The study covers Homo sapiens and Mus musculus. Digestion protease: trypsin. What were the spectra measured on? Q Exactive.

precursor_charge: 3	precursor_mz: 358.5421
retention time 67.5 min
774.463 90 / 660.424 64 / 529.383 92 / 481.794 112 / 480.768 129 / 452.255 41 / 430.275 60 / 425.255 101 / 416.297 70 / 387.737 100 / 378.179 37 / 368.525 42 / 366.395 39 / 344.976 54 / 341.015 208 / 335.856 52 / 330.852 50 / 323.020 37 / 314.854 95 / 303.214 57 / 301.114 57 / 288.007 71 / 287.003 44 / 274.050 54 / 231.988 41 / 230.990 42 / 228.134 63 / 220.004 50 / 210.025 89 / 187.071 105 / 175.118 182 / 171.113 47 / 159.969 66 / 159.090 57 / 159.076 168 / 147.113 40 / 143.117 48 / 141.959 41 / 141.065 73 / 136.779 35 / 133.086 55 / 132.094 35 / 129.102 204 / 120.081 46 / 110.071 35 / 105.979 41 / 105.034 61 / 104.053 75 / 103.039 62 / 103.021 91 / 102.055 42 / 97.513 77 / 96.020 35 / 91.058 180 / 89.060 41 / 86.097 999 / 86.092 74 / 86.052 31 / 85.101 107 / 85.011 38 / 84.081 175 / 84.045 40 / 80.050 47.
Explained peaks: y1 +R = 175.12 | y2 +K = 303.21 | y3 +L = 416.30 | y4 +I = 529.38 | y5 +M = 660.42 | y6 +N = 774.46 | y6^2 = 387.74 | y7^2 +E = 452.26 | y8^2 +G = 480.77 | b2 +LG = 171.11 | a2 = 143.12 | GEN internal = 301.11 | immonium E-H2O = 84.05 | immonium K-NH3 = 84.08 | immonium L/I = 86.10 | immonium E = 102.06 | immonium M = 104.05
Leading candidate: LGENMILKR [99%]
Modified residues: none; Elemental formula: C46H84N14O13S; Precursor error: -1.7 ppm; Intensity explained: 42%; Cleavages seen: 8 of 8; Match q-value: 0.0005; Residues the ladder does not order: none